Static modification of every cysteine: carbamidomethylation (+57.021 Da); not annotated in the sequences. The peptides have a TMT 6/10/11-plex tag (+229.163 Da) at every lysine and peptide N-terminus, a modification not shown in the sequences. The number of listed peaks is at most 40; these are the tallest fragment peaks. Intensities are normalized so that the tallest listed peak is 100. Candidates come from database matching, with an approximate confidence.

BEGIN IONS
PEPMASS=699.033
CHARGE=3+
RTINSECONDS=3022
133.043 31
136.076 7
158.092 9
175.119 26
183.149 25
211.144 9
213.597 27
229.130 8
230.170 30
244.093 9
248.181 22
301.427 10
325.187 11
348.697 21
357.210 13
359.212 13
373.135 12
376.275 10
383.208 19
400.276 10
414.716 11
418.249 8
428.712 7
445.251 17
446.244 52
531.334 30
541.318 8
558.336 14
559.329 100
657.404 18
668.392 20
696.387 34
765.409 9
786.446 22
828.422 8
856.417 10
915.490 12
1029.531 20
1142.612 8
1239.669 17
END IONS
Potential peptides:
1) ESLHCPLNEEVIAQAR (prob. 99%)
Modified residues: only the fixed ones; Chemical formula: C86[13C]4H148N25[15N]O29S; Calculated mass: 2094.0731 Da; Matched intensity: 82%; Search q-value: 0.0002; Protein's organism: Mus musculus
Peak identities: 133.043 = imm(C(cam)); 158.092 = y1-NH3; 175.119 = y1; 183.149 = internal-PL-CO; 211.144 = internal-PL; 229.130 = y2-NH3; 230.170 = cleaved tag; 244.093 = internal-NE; 325.187 = internal-PLN; 348.697 = b4 2+; 359.212 = b1; 373.135 = internal-NEE; 418.249 = a2; 428.712 = b5 2+; 445.251 = y4; 446.244 = b2; 531.334 = a3; 541.318 = b3-H2O; 558.336 = y5; 559.329 = b3; 657.404 = y6; 668.392 = a4; 696.387 = b4; 786.446 = y7; 828.422 = a5; 856.417 = b5; 915.490 = y8; 1029.531 = y9; 1142.612 = y10; 1239.669 = y11

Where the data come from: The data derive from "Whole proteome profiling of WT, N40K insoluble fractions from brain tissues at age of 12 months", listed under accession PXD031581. Organism(s): Mus musculus. Insoluble proteome of hippocampus from 12-month-old wild-type and N40K transgenic mice (splicing-related Alzheimer's disease model) was profiled to find protein changes in insoluble fractions. Samples were TMT-multiplexed and fractionated by basic pH reverse-phase chromatography before LC-MS/MS. Sample details: run type: fraction series; material: hippocampus; time: 12 months of age; extract: RIPA-insoluble fraction (8 M urea, 2% SDS); tmt mix: wild type and N40K transgenic; fraction: 28. Protease for the digest: trypsin. The measurements used Q Exactive HF as the mass spectrometer and HCD for fragmentation.